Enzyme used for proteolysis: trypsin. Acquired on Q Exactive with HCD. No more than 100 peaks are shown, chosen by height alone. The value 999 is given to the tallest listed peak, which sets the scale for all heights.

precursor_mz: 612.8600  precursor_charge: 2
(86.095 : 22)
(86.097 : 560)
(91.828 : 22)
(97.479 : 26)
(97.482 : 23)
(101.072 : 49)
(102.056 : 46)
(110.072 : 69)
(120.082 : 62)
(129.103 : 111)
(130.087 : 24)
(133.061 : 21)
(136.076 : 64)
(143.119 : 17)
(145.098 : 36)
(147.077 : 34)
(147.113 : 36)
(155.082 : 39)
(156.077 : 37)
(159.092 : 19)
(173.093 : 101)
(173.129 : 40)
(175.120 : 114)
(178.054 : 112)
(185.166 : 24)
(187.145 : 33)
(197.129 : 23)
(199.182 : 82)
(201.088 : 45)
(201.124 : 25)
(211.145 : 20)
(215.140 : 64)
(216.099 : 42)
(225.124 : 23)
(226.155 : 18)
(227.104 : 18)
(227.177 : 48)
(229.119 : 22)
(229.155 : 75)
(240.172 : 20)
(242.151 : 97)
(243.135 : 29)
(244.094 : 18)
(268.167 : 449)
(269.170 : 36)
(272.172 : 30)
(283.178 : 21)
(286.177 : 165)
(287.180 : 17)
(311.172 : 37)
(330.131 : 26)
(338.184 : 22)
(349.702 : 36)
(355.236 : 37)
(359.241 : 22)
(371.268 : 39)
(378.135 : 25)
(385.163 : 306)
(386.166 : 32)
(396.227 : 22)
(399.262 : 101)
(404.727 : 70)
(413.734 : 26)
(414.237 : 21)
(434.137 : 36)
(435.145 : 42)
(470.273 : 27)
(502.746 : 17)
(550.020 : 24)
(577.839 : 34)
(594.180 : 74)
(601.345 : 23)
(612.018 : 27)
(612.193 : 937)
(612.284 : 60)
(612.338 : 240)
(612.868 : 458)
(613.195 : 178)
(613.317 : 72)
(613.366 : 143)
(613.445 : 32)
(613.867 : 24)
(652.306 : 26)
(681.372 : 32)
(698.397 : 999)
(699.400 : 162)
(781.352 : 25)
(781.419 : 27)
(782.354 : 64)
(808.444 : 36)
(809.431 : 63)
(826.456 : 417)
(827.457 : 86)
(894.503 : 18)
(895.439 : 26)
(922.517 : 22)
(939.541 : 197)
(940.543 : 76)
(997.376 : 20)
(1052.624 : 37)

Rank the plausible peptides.
ATIIQPNQAIR, 0.99

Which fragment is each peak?
ion	m/z
y(6)	698.397
immonium L/I	86.097
b(3)-18	268.167
y(7)	826.456
y(8)	939.541
b(3)	286.177
y(6) M+1	699.400
y(1)	175.120
b(2)	173.093
b(4)	399.262
internal IQ	242.151
y(7) M+1	827.457
internal II-28	199.182
y(8) M+1	940.543
internal TI	215.140
y(7)-17	809.431
immonium Q	101.072
internal II	227.177
b(2)-18	155.082
a(4)	371.268
y(9)	1052.624
internal IIQ	355.236
b(3)-18 M+1	269.170
y(6)^2	349.702
a(2)	145.098
internal TI-28	187.145
y(6)-17	681.372
y(8)^2	470.273
y(7)^2	413.734
y(5)	601.345
internal TI-18	197.129
y(3)	359.241
y(8)-17	922.517
y(7)^2 M+1	414.237
b(3) M+1	287.180